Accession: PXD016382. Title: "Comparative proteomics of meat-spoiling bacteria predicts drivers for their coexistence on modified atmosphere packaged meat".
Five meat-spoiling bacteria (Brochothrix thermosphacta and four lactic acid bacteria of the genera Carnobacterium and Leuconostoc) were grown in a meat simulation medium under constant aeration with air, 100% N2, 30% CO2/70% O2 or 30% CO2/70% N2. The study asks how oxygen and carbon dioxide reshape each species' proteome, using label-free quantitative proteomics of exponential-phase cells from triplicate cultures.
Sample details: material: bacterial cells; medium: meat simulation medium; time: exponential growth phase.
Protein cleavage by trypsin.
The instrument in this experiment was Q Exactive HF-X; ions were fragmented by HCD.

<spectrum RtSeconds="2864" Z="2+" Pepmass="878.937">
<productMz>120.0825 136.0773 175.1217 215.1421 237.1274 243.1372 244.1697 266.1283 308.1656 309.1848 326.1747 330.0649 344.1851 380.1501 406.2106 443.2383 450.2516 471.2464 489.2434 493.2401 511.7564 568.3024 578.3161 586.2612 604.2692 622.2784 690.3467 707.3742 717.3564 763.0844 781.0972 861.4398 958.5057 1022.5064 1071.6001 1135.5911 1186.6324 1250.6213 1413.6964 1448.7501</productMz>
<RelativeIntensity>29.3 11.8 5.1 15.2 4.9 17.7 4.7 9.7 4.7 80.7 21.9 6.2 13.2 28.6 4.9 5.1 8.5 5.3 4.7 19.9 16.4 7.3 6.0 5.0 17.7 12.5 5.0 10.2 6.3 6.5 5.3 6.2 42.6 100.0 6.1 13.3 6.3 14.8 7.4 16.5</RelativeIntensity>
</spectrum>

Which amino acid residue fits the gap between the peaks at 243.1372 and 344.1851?
A gap of 101.0479 fits threonine (T), residue mass 101.0477.

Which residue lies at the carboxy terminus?
That is arginine (R).

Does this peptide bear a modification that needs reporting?
Yes. Mods: oxidation on M9.

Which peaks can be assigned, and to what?
y1 +R = 175.1217 | y4 +SSG = 406.2106 | y5 +S = 493.2401 | y7 +TI = 707.3742 | y10 +PAM[Oxidation] = 1022.5064 | y10 2+ = 511.7564 | y11 +L = 1135.5911 | y11 2+ = 568.3024 | y12 +D = 1250.6213 | y13 +Y = 1413.6964 | b2 +EL = 243.1372 | b3 +T = 344.1851 | b5 +YD = 622.2784 | y7-NH3 = 690.3467 | y10-CH4SO = 958.5057 | b3-H2O = 326.1747 | b4-H2O = 489.2434 | b5-H2O = 604.2692 | b6-H2O = 717.3564 | a2 = 215.1421 | int(TYD) = 380.1501 | imm(Y) = 136.0773

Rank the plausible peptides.
ELTYDLPAM[Oxidation]TISSSGR (secure, 99%)